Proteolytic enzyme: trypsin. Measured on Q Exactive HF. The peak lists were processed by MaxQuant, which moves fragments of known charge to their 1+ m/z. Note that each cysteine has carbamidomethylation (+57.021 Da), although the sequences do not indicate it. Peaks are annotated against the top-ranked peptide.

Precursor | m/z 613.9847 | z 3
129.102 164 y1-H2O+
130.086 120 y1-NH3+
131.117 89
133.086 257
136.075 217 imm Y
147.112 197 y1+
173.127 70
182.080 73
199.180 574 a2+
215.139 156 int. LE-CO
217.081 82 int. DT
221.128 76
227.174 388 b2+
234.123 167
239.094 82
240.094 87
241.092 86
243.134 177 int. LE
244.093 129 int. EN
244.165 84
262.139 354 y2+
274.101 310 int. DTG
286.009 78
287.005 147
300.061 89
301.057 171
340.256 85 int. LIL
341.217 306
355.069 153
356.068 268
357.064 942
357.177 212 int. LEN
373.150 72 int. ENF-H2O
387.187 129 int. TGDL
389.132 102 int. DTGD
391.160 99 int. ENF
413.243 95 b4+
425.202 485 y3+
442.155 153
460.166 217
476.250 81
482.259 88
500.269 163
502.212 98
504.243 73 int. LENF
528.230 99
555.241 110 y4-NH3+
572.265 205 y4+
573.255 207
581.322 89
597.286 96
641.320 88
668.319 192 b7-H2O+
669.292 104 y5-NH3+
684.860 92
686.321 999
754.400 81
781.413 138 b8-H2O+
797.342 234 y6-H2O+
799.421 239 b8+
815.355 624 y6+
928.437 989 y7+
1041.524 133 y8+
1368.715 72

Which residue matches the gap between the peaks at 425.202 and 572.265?
For a gap of 147.063, the match is phenylalanine (F), with residue mass 147.068.

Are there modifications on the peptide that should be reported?
None to report.

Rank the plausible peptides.
LLADTGDLILENFYDK [0.99]

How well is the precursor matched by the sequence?
The calculated m/z is 613.9840, so the error is +1.1 ppm.

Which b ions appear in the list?
b2, b4 and b8.